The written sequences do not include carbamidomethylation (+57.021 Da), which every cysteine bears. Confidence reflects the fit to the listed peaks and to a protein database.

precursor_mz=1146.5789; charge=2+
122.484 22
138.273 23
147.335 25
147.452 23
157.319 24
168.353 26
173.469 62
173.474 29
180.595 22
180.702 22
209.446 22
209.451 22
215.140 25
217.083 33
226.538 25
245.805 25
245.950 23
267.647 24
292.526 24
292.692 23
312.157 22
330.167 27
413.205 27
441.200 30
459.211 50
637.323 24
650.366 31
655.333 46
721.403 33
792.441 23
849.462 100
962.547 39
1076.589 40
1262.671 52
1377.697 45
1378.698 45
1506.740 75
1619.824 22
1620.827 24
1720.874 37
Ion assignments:
849.462 y8
1506.740 y13
1262.671 y11
459.211 b4
655.333 b6-H2O
1378.698 y12 iso1
1377.697 y12
1076.589 y10
962.547 y9
1720.874 y15
217.083 internal SE
721.403 y6
650.366 y5
441.200 b4-H2O
330.167 b3
215.140 a2
1620.827 y14 iso1
792.441 y7
312.157 b3-H2O
1619.824 y14
First choice: EISEITIEDWNLGAASQIFR (99%)
Modified residues: none
Chemical formula: C102H158N26O34
Monoisotopic mass: 2291.1434 Da
Mass error: -0.1 ppm
Bonds covered: 13 of 19
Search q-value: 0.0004
Protein's organism: Kuenenia stuttgartiensis
Observed mass: 2291.143 Da

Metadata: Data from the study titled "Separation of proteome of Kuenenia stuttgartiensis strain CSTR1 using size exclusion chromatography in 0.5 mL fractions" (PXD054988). The origin of the sample is Candidatus Kuenenia stuttgartensis. Recorded for this sample: run type: fraction series; strain: CSTR1; material: cell extract; extract: size exclusion fraction F4 (0.5 mL); fraction: F4. enzyme=trypsin. Instrument used: Orbitrap Fusion. Fragmentation used: HCD.